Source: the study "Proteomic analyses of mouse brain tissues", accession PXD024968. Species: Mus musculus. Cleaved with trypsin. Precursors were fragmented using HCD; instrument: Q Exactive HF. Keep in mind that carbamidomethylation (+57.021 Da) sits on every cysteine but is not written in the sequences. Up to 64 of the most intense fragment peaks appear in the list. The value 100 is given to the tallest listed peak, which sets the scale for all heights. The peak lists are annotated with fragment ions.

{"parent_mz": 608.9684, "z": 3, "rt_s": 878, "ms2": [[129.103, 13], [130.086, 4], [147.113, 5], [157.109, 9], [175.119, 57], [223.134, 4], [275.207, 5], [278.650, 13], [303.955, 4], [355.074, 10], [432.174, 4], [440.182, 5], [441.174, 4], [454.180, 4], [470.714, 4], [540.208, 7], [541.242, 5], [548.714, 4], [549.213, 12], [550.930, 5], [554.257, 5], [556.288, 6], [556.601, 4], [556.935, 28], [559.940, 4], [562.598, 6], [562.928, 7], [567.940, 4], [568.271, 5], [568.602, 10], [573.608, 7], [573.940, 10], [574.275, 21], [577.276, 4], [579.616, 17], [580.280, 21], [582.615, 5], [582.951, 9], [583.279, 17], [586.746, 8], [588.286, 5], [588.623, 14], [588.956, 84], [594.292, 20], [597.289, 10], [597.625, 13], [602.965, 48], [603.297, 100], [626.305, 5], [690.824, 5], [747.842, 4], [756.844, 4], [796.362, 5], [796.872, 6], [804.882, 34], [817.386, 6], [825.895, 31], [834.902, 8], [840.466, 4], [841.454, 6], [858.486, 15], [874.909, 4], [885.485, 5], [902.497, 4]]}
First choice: no reliable match
Neutral mass: 1823.883 Da